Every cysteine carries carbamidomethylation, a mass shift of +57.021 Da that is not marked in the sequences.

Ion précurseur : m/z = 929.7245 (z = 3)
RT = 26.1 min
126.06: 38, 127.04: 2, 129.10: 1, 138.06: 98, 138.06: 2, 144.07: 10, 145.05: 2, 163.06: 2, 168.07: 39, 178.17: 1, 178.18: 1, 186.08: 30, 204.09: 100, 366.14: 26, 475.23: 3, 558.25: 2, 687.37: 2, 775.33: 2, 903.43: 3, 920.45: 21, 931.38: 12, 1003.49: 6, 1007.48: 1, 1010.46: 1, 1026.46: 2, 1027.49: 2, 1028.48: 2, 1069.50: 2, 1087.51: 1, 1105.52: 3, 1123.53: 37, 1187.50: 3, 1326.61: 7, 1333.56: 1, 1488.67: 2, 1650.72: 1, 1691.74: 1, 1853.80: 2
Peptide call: no peptide assigned
Precursor neutral mass: 2786.152 Da

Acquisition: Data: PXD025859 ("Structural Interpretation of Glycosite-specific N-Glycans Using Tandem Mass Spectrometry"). Sample conditions: organism: Mus musculus; material: brain; treatment: sialidase. Cleavage enzyme: trypsin. Data were collected with HCD fragmentation on Orbitrap Fusion Lumos.